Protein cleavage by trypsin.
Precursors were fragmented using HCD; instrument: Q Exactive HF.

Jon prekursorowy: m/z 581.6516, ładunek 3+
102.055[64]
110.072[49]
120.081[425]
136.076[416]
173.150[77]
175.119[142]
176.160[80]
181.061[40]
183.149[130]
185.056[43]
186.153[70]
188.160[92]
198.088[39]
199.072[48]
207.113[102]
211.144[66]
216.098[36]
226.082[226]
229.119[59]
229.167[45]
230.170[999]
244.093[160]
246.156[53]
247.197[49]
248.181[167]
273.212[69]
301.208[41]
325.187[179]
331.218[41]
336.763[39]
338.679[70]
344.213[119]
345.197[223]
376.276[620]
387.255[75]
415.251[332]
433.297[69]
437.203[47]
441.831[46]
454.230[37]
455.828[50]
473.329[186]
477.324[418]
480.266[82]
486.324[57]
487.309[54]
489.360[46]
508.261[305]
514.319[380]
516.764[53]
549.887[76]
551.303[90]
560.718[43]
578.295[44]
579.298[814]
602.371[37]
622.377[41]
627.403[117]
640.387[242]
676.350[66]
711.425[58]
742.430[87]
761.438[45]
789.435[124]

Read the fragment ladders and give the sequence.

Precursor m/z = 581.6516, charge = 3+, neutral mass = 1741.933 Da.

y ions, from the C-terminus, starting at water plus a proton (19.018):
y1 376.276: +357.258 = K(+229.16)
y2 477.324: +101.048 = T
y3 640.387: +163.063 = Y
y4 711.425: +71.038 = A
Remainder from the last y ion to MH+: 1031.52 = an open gap

b series, read from the N-terminus, starting from a proton (1.007):
b1 345.197: +344.190 = D with the terminal +229.16
b2 508.261: +163.064 = Y
b3 579.298: +71.037 = A
b4 676.350: +97.052 = P
b5 789.435: +113.085 = L/I

From b 789.435, y 711.425 and the neutral mass: 243.09 = a mass that would fit D + Q, or E + N, or G + W

Together the steps give (+229.16)-DYAPL[243.09 Da]AYTK(+229.16), with each open stretch written as its mass. L stands for leucine or isoleucine, which have the same mass.

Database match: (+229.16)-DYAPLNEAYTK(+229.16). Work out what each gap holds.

243.09 = NE (calculated 243.086)
Calculated mass 1741.929 Da; observed 1741.933 Da.

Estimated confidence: confident, 99%
Peak assignments: whole tag at 230.170, b(3) at 579.298, y(1) at 376.276, y(2) at 477.324, Y immonium at 136.076, b(2) at 508.261, y(3) at 640.387, b(1) at 345.197, int. PLN at 325.187, b(5) at 789.435, a(3) at 551.303, a(2) at 480.266, b(4) at 676.350, E immonium at 102.055, y(4) at 711.425, a(5) at 761.438, y(3)-H2O at 622.377, int. PLNE at 454.230